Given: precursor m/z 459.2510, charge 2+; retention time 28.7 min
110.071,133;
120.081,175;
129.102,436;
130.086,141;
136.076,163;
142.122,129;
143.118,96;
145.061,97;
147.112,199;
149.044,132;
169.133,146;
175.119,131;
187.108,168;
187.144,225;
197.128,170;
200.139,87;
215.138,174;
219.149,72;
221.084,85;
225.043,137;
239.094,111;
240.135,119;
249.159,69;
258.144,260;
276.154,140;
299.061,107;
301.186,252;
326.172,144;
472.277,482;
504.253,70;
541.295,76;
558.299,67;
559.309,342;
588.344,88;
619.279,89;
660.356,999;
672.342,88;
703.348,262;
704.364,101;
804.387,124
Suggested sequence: SGITSPVEK
P(correct): 0.99
Competing matches: none
PTMs: none | Elemental formula: C39H68N10O15 | Calculated mass: 916.4866 Da | Taxon: Homo sapiens | Observed mass: 916.487 Da
Fragment assignments: 129.102 is y1-H2O; 130.086 is y1-NH3; 145.061 is b2; 147.112 is y1; 169.133 is PV-CO internal; 187.144 is IT-CO internal; 197.128 is PV internal; 215.138 is IT internal; 240.135 is b3-H2O; 258.144 is b3; 276.154 is y2; 326.172 is PVE internal; 472.277 is y4; 541.295 is y5-H2O; 559.309 is y5; 660.356 is y6

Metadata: Species of origin: Homo sapiens. Enzyme: trypsin. Note that fragmentation was by HCD.